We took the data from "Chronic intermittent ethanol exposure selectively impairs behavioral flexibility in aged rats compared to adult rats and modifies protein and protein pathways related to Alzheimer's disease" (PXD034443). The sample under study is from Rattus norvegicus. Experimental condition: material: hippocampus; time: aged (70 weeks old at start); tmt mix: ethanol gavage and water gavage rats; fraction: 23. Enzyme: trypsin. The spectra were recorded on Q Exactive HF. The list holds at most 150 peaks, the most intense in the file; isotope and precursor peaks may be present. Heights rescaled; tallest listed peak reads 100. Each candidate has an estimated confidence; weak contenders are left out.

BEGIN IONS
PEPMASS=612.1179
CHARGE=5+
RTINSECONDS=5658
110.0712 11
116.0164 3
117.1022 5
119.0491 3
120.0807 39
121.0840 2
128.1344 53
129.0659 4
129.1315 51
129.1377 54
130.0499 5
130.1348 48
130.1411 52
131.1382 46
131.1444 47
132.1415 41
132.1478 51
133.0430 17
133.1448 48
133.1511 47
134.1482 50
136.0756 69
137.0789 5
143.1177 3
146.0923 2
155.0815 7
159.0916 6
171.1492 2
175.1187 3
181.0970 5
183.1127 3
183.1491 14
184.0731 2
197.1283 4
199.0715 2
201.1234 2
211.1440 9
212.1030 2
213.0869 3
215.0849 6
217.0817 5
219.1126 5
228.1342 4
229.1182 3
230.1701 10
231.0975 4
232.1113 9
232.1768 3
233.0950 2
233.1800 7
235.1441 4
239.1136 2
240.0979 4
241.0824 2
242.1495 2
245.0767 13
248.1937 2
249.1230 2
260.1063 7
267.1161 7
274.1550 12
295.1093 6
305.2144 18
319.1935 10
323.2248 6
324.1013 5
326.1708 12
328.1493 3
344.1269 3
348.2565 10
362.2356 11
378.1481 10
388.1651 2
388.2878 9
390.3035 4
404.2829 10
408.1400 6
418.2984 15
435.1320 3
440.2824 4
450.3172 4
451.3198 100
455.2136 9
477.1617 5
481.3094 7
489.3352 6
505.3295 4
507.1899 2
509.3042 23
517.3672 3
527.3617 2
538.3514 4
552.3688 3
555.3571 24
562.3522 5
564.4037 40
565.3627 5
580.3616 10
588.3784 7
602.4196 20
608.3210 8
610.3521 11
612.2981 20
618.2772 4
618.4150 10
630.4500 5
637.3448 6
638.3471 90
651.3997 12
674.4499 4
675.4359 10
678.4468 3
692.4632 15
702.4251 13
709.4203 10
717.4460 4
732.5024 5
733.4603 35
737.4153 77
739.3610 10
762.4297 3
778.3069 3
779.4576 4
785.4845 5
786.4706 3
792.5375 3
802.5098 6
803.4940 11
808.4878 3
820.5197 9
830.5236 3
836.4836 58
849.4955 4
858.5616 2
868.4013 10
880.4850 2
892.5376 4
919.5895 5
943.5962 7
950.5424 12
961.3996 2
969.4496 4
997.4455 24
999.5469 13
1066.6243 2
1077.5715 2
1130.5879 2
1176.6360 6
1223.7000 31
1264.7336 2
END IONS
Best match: (tmtpro)-GFEVVYMTEPIDEYC(cam)VQQLK(tmtpro) - almost certain, 99%
Mods: a TMTpro tag on the N-terminus, carbamidomethylation on C15 and a TMTpro tag on K20 | Formula: C126[13C]14H216N26[15N]4O41S2 | Calculated mass: 3055.5532 Da | Mass error: -0.0 ppm | Bonds covered: 12 of 19 | Stretches of unproven order: T8-C15
Identified fragments: 451.32: y1 | 638.35: b3 | 737.42: b4 | 136.08: Y immonium | 836.48: b5 | 129.14: reporter | 128.13: reporter | 130.14: reporter | 129.13: reporter | 132.15: reporter | 134.15: reporter | 133.14: reporter | 130.13: reporter | 131.14: reporter | 133.15: reporter | 131.14: reporter | 132.14: reporter | 564.40: y2 | 120.08: F immonium | 509.30: b2 | 305.21: cleaved tag | 133.04: C(cam) immonium | 692.46: y3 | 183.15: int(PI-CO) | 999.55: b6 | 245.08: int(DE) | 326.17: int(PID) | 803.49: y4-NH3 | 362.24: b1 | 610.35: a3 | 709.42: a4 | 675.44: y3-NH3 | 455.21: int(EPID) | 232.11: int(C(cam)V-CO) | 820.52: y4 | 211.14: int(PI) | 260.11: int(C(cam)V) | 267.12: int(YM-CO) | 481.31: a2 | 802.51: y4-H2O | 215.08: int(MT-H2O) | 408.14: int(DEY) | 295.11: int(YM) | 137.08: Y immonium iso1 | 324.10: int(YC(cam)) | 217.08: int(DE-CO) | 919.59: y5 | 618.28: int(PIDEY) | 228.13: int(VQ) | 231.10: int(TE) | 674.45: y3-H2O | 778.31: int(PIDEYC(cam)) | 229.12: int(EV) | 808.49: a5 | 213.09: int(TE-H2O) | 328.15: int(TEP) | 388.17: int(C(cam)VQ) | 121.08: F immonium iso1 | 1130.59: b7 | 233.10: int(MT) | 242.15: int(QL) | 201.12: int(EV-CO)